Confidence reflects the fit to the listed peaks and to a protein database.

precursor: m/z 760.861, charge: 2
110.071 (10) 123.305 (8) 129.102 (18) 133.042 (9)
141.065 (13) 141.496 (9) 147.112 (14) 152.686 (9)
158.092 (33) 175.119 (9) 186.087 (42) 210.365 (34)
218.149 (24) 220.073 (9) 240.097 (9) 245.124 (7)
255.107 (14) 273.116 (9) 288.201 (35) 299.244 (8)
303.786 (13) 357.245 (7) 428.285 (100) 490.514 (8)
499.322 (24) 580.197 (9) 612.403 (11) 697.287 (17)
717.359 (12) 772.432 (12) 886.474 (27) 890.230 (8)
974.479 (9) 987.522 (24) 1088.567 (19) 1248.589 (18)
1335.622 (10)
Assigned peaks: y1-H2O = 129.10 | C(cam) immonium = 133.04 | y1 = 147.11 | a2 = 158.09 | b2 = 186.09 | y2 = 218.15 | a3 = 245.12 | b3-H2O = 255.11 | b3 = 273.12 | y4 = 428.29 | y5 = 499.32 | y6 = 612.40 | y7 = 772.43 | y8 = 886.47 | y9 = 987.52 | y10 = 1088.57 | y11 = 1248.59 | y12 = 1335.62
Top hit: NASC(+57.02)TTNC(+57.02)LAPIAK - near certain, 99%
PTMs: carbamidomethylation on C4 and carbamidomethylation on C8 | Formula: C61H105N19O22S2 | Monoisotopic mass: 1519.7123 Da | Explained intensity: 64% | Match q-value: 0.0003 | Neutral mass: 1519.707 Da

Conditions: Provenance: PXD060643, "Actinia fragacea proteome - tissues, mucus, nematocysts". Origin (species): Actinia fragacea. Protease used: trypsin. Fragment spectra were generated by HCD and measured on Q Exactive HF.